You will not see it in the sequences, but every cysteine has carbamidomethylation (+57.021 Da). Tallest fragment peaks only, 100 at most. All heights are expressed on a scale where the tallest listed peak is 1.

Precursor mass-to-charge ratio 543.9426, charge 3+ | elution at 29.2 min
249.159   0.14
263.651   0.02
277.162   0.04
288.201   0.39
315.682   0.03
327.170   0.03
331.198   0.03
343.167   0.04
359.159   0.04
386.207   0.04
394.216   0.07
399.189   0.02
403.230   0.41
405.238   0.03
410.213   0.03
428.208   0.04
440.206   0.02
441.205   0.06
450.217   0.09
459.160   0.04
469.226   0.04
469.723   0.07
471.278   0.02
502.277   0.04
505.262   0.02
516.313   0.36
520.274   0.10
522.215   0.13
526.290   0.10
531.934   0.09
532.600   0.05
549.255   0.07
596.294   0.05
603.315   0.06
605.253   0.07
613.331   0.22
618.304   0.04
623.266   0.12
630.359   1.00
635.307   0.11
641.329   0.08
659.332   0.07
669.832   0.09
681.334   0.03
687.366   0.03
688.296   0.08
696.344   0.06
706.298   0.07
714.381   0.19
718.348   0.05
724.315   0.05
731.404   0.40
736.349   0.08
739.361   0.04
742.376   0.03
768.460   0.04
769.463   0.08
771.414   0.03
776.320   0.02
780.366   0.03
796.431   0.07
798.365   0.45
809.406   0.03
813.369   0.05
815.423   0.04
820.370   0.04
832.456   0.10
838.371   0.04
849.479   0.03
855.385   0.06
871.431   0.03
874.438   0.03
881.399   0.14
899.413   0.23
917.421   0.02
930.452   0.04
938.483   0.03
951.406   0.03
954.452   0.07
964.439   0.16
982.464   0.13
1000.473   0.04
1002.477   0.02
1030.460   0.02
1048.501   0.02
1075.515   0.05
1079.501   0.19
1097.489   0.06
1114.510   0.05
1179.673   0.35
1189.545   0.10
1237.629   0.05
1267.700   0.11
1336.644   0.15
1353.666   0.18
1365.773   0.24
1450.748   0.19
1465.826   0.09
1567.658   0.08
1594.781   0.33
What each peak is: a2 at 249.159 | y2 at 288.201 | y5^2 at 315.682 | y3-NH3 at 386.207 | y3 at 403.230 | b7-H2O^2 at 441.205 | b7^2 at 450.217 | y4 at 516.313 | b4 at 520.274 | y5-NH3 at 613.331 | y5 at 630.359 | y6-NH3 at 714.381 | y6 at 731.404 | b6-H2O at 780.366 | b6 at 798.365 | y7-NH3 at 815.423 | y7 at 832.456 | b7-H2O at 881.399 | b7 at 899.413 | y8-NH3 at 930.452 | b8-H2O at 982.464 | b8 at 1000.473 | b9-NH3 at 1097.489 | b9 at 1114.510 | y11-NH3 at 1336.644 | y11 at 1353.666
Peptide: YLKDYDTTNLDIR
Estimated probability: 99%
Molecular formula: C72H112N18O25 | Calculated mass: 1628.8046 Da | Error: +0.8 ppm | Cleavages seen: 8 of 12 | Neutral mass: 1628.806 Da
Further peaks fit a co-eluting peptide: YVVSPEGKPLGGLPSK (3+, m/z 543.31): y3 at 331.198 | y8 at 768.460 | y12 at 1179.673 | y14 at 1365.773

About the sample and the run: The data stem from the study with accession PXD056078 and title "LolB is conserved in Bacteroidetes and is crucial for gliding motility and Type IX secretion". The sample under study is from Flavobacterium johnsoniae. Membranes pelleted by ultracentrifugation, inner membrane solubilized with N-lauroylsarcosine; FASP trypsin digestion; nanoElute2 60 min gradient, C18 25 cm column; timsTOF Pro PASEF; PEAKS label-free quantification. Digest: trypsin. Mass spectrometer: timsTOF Pro.